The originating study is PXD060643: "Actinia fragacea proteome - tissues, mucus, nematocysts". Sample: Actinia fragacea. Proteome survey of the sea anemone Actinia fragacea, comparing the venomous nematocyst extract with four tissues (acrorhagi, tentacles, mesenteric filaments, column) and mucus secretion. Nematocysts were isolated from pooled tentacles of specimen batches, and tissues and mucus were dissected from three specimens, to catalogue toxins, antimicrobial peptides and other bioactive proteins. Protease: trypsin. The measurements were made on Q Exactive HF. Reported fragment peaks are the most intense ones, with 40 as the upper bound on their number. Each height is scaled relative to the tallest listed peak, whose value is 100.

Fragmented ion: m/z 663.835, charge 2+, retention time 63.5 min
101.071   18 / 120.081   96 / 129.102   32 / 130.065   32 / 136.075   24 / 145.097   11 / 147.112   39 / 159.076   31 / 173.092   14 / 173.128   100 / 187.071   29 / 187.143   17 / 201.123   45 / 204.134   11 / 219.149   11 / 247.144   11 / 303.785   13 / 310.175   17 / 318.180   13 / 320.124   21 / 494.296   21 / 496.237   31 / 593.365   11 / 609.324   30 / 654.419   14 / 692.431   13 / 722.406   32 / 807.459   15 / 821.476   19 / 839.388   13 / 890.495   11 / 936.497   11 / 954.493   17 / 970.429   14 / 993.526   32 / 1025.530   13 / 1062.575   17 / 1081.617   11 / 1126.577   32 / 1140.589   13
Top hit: GEFGDVLLGEYK (prob. 0.99)
Chemical formula: C61H91N13O20
Cleavages seen: 9 of 11
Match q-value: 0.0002
From protein: Tyrosine-protein kinase (LOC116300556, A0A6P8I9M1)
Residues: 201-212
Order taken from the database: G1-E2, G9-E10
Ion assignments:
ion	m/z
imm F	120.081
y1	147.112
y9	993.526
y6	722.406
y1-H2O	129.102
a2	159.076
y4	496.237
y5	609.324
b2	187.071
imm Y	136.075
FGD internal	320.124
y7	821.476
y2	310.175
y10	1140.589
y8	936.497
Another precursor seems to contribute: TVTAM(+15.99)DVVYALK/2 at m/z 663.85, with b2 201.123, y4 494.296, y5 593.365, y6 692.431, y7 807.459, y8 954.493, y9 1025.530, y10 1126.577